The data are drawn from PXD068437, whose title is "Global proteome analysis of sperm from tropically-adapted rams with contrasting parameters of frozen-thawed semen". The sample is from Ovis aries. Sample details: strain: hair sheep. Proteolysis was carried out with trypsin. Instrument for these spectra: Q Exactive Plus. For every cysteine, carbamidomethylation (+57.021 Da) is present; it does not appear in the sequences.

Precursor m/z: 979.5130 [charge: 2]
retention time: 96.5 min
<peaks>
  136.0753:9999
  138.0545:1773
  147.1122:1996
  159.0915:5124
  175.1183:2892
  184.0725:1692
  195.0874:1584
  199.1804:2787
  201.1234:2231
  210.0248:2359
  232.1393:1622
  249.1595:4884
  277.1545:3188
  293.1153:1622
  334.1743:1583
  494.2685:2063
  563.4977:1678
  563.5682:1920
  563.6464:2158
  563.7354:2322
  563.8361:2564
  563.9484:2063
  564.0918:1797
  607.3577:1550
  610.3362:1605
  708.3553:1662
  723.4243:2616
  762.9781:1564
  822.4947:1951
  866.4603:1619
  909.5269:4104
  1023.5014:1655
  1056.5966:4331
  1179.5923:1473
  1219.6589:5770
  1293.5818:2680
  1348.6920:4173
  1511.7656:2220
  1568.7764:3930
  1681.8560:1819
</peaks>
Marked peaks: {"175.1183": "y1", "232.1393": "y2", "610.3362": "y5", "723.4243": "y6", "822.4947": "y7", "909.5269": "y8", "1056.5966": "y9", "1219.6589": "y10", "1511.7656": "y12", "1568.7764": "y13", "1681.8560": "y14", "277.1545": "b2", "1348.6920": "b11", "249.1595": "a2", "293.1153": "internal-YE", "334.1743": "internal-YLG", "136.0753": "immonium Y"}
Peptide: LYLGYEYFSVIQHLGR (99%)
Mods: none | Theoretical neutral mass: 1957.0098 Da | Precursor error: +0.8 ppm | Matched intensity: 55%